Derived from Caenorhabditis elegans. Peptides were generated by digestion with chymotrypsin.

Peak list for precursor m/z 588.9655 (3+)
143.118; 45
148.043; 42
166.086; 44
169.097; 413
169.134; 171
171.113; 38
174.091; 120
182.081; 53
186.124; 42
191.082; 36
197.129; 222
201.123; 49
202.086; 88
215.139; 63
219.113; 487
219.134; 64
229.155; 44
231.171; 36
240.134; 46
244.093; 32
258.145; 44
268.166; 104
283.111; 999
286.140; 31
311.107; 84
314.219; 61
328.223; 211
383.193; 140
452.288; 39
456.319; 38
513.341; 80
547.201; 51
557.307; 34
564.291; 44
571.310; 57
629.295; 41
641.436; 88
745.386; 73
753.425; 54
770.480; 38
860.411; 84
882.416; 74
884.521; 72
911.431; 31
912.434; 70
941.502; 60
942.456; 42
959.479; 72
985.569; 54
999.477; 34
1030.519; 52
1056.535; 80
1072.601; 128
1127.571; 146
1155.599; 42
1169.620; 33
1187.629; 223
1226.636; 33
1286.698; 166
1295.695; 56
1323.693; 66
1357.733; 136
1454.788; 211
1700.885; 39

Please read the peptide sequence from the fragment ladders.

The precursor at m/z 588.9655, charge 3+, has a neutral mass of 1763.875 Da.

Take water plus a proton (19.018) as the start and read the y series from the C-terminus:
y2 231.171: +212.153 = a gap, perhaps L/I + V
y3 328.223: +97.052 = P
y4 456.319: +128.096 = K
y5 513.341: +57.022 = G
y6 641.436: +128.095 = K
y7 770.480: +129.044 = E
y8 884.521: +114.041 = N
y9 985.569: +101.048 = T
y10 1072.601: +87.032 = S
y11 1187.629: +115.028 = D
y12 1286.698: +99.069 = V
y13 1357.733: +71.035 = A
y14 1454.788: +97.055 = P
Between the last y ion and the whole peptide (MH+): 310.09 = a gap, perhaps M(+15.99) + Y

Combined: (310.09 Da)PAVDSTNEKGKP(212.153 Da). These steps give only the mass of each gap.

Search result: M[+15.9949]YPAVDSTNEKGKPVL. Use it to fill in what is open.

M[+15.9949]Y weighs 310.099, for the gap of 310.09.
VL weighs 212.152, for the gap of 212.153.
Calculated mass 1763.876 Da; observed 1763.875 Da.

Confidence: 99%
Fragment ions:
int. AV-CO: 143.118
int. PA: 169.097
int. PV-CO: 169.134
int. AV: 171.113
int. KG: 186.124
int. PV: 197.129
y2: 231.171
int. EK-H2O: 240.134
int. NE: 244.093
int. EK: 258.145
int. PAV: 268.166
a2: 283.111
int. AVD: 286.140
b2: 311.107
int. KGK: 314.219
y3: 328.223
int. PAVD: 383.193
y4: 456.319
y5: 513.341
b6-CH4SO: 629.295
y6: 641.436
y7: 770.480
y8: 884.521
y9: 985.569
y10: 1072.601
y11-H2O: 1169.620
y11: 1187.629
y12: 1286.698
y13: 1357.733
y14: 1454.788